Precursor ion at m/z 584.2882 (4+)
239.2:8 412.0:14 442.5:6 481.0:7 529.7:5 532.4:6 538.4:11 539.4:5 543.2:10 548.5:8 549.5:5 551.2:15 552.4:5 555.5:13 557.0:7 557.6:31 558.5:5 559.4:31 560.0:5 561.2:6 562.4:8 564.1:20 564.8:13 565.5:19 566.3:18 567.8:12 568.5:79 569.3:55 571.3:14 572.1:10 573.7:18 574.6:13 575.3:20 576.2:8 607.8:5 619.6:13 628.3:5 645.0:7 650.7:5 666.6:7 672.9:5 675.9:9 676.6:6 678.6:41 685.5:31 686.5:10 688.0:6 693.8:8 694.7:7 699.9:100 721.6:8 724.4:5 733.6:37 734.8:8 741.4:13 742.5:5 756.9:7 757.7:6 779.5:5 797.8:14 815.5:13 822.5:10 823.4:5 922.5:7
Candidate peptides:
1. THM(+15.99)QNIKDITSNIHFEAYR, probability 99%
Modified residues: oxidation on M3 | Chemical formula: C101H156N30O32S | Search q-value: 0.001 | Source protein: Septin-9 (Septin9, Q80UG5) | Organism: Mus musculus | Observed mass: 2333.124 Da | Order not shown by the fragments: T1-H2, M3-N5, S11-I13, E16-R19
Matched peaks:
- 239.2: b2
- 412.0: y6^2
- 538.4: y4
- 568.5: y9^2
- 619.6: y10^2
- 628.3: b5
- 675.9: y11^2
- 685.5: y5
- 686.5: y5 M+1
- 733.6: y12^2
- 741.4: b6
- 742.5: b6 M+1
- 797.8: y13^2
- 822.5: y6
- 823.4: y6 M+1

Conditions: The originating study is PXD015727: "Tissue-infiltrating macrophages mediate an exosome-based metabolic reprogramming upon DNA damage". Sample: Mus musculus. Experimental condition: run type: fraction series; material: bone marrow-derived macrophage conditioned medium; medium: serum-free medium; time: 24 hours culture; extract: SDS-PAGE gel slices, in-gel trypsin digest. Digestion: trypsin. The experiment used LTQ Orbitrap as its mass spectrometer. The fragment scans are low resolution (about ±0.5 m/z).